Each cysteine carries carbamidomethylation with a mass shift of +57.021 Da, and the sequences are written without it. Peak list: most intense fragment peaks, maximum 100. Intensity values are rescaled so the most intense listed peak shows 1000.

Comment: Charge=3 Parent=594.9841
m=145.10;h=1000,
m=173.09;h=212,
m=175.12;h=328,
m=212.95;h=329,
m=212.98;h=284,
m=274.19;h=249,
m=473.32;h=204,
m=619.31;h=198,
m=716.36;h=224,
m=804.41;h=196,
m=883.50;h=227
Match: TAPLRSEKPSPTDEVR, probability 90%
Modified residues: none; Molecular formula: C75H127N23O27; Calculated mass: 1781.9272 Da; Precursor mass error: +1.8 ppm; Explained intensity: 71%; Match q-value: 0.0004; Observed mass: 1781.930 Da; Residues the ladder does not order: T1-A2, P3-K8, P9-S10, T12-E14
Peaks accounted for: 175.12 y_1+, 274.19 y_2+, 619.31 y_5+, 716.36 y_6+, 173.09 b_2+, 883.50 b_8+, 145.10 a_2+

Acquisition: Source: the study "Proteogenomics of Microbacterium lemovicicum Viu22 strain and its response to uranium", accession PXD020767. Organism of origin: Microbacterium sp. LEw-1055. Recorded for this sample: strain: Viu22. Digestion enzyme: trypsin. Data acquired on Q Exactive HF.